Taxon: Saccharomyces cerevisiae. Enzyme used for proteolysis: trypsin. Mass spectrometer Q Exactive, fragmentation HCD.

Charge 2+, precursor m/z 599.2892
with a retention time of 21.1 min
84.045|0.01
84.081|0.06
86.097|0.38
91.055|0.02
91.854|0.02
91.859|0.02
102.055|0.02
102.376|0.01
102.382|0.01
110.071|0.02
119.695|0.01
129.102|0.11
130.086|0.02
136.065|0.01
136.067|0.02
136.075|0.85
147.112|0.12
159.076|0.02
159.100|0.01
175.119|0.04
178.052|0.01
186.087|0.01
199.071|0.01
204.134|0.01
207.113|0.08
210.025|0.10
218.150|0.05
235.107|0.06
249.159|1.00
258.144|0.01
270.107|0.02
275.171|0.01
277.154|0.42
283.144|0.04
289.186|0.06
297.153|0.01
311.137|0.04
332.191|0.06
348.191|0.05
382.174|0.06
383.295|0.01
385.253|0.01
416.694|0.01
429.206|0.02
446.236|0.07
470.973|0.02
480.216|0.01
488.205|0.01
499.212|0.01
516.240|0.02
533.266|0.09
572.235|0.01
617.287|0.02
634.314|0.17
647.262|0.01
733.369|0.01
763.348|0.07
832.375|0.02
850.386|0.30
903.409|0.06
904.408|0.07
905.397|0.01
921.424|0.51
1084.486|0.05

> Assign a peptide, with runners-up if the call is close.
LYASETSNGQK, 99%

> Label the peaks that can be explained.
84.045: E-H2O immonium | 84.081: K-NH3 immonium | 86.097: L/I immonium | 102.055: E immonium | 129.102: y(1)-H2O | 130.086: y(1)-NH3 | 136.075: Y immonium | 147.112: y(1) | 159.076: AS internal | 186.087: GQ internal | 207.113: YA-CO internal | 235.107: YA internal | 249.159: a(2) | 258.144: y(2)-NH3 | 275.171: y(2) | 277.154: b(2) | 332.191: y(3) | 348.191: b(3) | 416.694: y(8)-H2O²⁺ | 429.206: y(4)-NH3 | 446.236: y(4) | 516.240: y(5)-NH3 | 533.266: y(5) | 617.287: y(6)-NH3 | 634.314: y(6) | 763.348: y(7) | 832.375: y(8)-H2O | 850.386: y(8) | 903.409: y(9)-H2O | 904.408: y(9)-H2O M+1 | 905.397: b(9)-H2O | 921.424: y(9) | 1084.486: y(10)